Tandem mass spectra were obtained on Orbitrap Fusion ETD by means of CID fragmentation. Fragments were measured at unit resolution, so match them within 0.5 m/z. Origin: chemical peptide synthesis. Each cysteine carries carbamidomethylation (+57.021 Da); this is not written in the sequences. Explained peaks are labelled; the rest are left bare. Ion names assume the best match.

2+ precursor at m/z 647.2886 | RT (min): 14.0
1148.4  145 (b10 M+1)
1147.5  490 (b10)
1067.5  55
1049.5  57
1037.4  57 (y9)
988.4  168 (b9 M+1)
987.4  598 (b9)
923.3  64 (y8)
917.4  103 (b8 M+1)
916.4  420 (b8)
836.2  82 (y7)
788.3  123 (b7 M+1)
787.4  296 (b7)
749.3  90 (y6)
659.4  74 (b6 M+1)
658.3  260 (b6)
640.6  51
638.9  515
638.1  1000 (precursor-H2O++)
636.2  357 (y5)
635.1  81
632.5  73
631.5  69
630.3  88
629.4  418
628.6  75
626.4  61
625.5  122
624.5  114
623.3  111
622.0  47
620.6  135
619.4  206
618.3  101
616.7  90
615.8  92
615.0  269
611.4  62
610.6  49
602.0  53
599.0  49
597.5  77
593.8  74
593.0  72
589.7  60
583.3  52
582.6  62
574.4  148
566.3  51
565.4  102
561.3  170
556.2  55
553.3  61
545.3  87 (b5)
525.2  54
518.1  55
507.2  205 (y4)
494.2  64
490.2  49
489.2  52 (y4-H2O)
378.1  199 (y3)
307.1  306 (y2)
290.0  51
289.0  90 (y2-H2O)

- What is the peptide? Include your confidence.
  KQNSSIEEACQ 99%

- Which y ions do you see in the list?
  y2, y3, y4, y5, y6, y7, y8 and y9.

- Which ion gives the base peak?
  You are looking at precursor-H2O++ at m/z 638.1, which corresponds to the whole peptide after loss of water.